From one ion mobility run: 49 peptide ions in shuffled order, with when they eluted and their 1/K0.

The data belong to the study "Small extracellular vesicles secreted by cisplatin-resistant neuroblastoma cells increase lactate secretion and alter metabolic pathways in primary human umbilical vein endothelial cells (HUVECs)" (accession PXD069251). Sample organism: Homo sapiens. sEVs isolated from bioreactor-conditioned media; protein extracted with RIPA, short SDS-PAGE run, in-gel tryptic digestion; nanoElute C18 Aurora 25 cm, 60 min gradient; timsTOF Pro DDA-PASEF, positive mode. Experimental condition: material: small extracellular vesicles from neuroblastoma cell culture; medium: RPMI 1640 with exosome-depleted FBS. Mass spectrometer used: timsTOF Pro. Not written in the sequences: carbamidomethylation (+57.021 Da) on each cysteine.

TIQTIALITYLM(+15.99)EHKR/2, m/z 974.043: 39.1 min, 1/K0 1.244
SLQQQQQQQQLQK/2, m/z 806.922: 10.7 min, 1/K0 1.017
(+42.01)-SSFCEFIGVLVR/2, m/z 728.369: 56.6 min, 1/K0 0.985
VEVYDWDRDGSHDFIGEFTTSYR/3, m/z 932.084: 41.8 min, 1/K0 0.981
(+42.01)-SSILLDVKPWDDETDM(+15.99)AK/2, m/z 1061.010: 43.6 min, 1/K0 1.187
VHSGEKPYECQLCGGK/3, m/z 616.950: 10.9 min, 1/K0 0.846
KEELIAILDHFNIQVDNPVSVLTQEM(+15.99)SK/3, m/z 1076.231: 56.1 min, 1/K0 1.087
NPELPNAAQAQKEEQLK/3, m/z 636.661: 20.5 min, 1/K0 0.916
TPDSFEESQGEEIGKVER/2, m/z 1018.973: 22.2 min, 1/K0 1.165
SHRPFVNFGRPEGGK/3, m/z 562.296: 13.0 min, 1/K0 0.840
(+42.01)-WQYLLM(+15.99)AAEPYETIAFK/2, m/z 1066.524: 53.9 min, 1/K0 1.196
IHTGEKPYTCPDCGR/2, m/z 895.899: 10.1 min, 1/K0 1.027
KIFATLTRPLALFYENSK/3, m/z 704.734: 42.4 min, 1/K0 0.908
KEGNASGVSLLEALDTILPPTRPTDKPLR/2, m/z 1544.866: 48.8 min, 1/K0 1.386
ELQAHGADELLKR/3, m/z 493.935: 18.1 min, 1/K0 0.783
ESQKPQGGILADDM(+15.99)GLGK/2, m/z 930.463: 21.0 min, 1/K0 1.097
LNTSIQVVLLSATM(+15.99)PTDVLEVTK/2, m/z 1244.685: 55.7 min, 1/K0 1.331
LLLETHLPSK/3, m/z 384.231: 25.2 min, 1/K0 0.725
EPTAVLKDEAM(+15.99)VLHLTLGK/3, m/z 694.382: 41.6 min, 1/K0 0.951
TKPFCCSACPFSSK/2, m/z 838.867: 19.4 min, 1/K0 1.048
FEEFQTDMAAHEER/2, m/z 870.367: 19.7 min, 1/K0 1.060
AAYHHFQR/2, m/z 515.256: 8.9 min, 1/K0 0.838
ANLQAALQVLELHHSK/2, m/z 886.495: 35.0 min, 1/K0 1.170
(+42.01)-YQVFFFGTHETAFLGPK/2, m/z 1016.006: 54.0 min, 1/K0 1.215
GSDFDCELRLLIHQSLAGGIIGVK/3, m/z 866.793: 55.2 min, 1/K0 1.032
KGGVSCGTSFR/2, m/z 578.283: 10.0 min, 1/K0 0.882
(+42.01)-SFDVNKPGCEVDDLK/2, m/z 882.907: 28.9 min, 1/K0 1.086
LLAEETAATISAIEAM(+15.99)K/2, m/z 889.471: 42.4 min, 1/K0 1.214
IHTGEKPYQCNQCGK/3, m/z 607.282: 7.9 min, 1/K0 0.824
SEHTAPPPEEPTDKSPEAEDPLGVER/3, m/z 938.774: 22.1 min, 1/K0 0.968
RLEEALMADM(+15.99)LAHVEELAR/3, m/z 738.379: 41.5 min, 1/K0 1.036
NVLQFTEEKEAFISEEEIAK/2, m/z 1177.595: 40.3 min, 1/K0 1.273
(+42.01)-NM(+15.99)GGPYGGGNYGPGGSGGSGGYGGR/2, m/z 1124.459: 21.0 min, 1/K0 1.129
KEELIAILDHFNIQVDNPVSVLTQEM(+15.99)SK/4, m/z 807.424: 56.1 min, 1/K0 1.015
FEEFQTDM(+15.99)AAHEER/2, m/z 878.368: 14.5 min, 1/K0 1.077
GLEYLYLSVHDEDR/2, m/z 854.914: 35.0 min, 1/K0 1.121
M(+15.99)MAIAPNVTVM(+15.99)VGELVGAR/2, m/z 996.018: 45.6 min, 1/K0 1.167
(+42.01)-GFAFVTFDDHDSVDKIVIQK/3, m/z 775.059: 44.5 min, 1/K0 0.984
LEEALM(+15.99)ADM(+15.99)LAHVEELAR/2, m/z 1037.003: 36.8 min, 1/K0 1.255
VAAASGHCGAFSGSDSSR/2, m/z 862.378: 10.4 min, 1/K0 1.076
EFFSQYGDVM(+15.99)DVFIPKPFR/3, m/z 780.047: 49.3 min, 1/K0 0.994
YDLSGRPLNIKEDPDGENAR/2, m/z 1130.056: 23.1 min, 1/K0 1.170
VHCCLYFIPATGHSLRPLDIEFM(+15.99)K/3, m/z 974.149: 40.4 min, 1/K0 1.014
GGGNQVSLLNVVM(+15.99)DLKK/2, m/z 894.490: 41.2 min, 1/K0 1.182
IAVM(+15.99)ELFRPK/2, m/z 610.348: 28.1 min, 1/K0 0.942
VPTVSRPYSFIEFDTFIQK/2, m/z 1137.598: 47.2 min, 1/K0 1.242
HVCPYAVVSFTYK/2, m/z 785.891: 31.4 min, 1/K0 1.046
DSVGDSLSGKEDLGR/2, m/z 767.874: 19.8 min, 1/K0 1.023
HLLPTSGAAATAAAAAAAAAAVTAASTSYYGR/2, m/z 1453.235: 53.6 min, 1/K0 1.384